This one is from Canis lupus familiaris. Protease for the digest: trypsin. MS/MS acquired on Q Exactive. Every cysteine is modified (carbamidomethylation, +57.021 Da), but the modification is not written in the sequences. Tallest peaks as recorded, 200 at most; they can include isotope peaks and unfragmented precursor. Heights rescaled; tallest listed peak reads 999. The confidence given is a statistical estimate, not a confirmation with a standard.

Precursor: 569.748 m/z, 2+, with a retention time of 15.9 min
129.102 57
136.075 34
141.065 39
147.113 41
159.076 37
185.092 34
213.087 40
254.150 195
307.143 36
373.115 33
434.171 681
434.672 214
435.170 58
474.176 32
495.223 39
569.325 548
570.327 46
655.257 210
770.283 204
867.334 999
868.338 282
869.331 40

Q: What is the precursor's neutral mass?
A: 1137.481 Da = 2 × (m/z − 1.00728).

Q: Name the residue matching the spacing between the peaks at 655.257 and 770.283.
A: Subtraction gives 115.026, which matches the residue mass of aspartate (D) (115.027).

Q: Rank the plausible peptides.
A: GTIPDCSTCK, high

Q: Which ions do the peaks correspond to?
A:
y1-H2O 129.102
b2-H2O 141.065
y1 147.113
b2 159.076
internal PD-CO 185.092
internal PD 213.087
b3-H2O 254.150
y2 307.143
internal PDC 373.115
y7^2+ 434.171
y7^2+ iso1 434.672
y7^2+ iso2 435.170
y4 495.223
y5 655.257
y6 770.283
y7 867.334
y7 iso1 868.338

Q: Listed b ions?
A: b2.

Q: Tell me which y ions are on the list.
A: y1, y2, y4, y5, y6 and y7.

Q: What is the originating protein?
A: Integrin alpha-1 (ITGA1, A0A8C0R9C3), residues 1086 to 1095.